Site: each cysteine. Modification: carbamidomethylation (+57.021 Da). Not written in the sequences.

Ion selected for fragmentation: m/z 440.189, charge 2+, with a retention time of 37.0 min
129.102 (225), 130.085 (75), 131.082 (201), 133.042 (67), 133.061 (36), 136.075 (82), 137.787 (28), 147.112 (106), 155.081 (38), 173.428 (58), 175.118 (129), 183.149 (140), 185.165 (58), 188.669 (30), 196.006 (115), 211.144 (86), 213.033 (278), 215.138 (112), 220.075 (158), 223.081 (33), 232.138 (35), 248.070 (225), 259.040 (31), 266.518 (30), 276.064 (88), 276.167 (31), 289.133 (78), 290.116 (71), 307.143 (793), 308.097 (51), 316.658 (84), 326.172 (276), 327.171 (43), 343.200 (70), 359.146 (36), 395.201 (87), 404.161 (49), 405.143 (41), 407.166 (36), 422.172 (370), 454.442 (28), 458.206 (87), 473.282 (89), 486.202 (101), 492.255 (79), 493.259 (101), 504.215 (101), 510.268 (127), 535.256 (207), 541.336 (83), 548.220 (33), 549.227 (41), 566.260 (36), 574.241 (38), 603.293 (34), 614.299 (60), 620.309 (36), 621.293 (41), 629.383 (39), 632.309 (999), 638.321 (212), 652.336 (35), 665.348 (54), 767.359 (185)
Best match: SCPLDCK, 99%
Chemical formula: C34H58N10O13S2
Calculated monoisotopic mass: 878.3626 Da
Share of listed intensity explained: 59%
Cleavages seen: 5 of 6
Protein match: Serine/arginine-rich splicing factor 3 (SRSF3, P84103)
Residues: 5-11
Species: Homo sapiens
Cleavage: one end was not made by the enzyme
Stretches of unproven order: S1-C2
Fragment annotation:
632.309: y5
307.143: y2
422.172: y3
326.172: internal-PLD
129.102: y1-H2O
248.070: b2
535.256: y4
220.075: a2
183.149: internal-PL-CO
147.112: y1
486.202: internal-CPLD
276.064: internal-DC
458.206: b4
211.144: internal-PL
316.658: y5^2
289.133: y2-H2O
130.085: y1-NH3
290.116: y2-NH3
133.042: C(cam) immonium
614.299: y5-H2O
404.161: y3-H2O
405.143: y3-NH3

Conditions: Organism of origin: Homo sapiens. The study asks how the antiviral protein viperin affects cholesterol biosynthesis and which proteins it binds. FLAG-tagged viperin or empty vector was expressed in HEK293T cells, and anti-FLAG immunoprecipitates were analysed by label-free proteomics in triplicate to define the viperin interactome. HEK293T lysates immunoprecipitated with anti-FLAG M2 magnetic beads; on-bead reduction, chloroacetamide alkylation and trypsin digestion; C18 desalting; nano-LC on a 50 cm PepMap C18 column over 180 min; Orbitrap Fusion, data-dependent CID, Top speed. Sample details: strain: HEK293T; material: cells; genotype: 3x-FLAG empty vector; treatment: anti-FLAG pull-down; extract: anti-FLAG immunoprecipitation. Enzyme used for proteolysis: trypsin. Instrument = Orbitrap Fusion; fragmentation = HCD.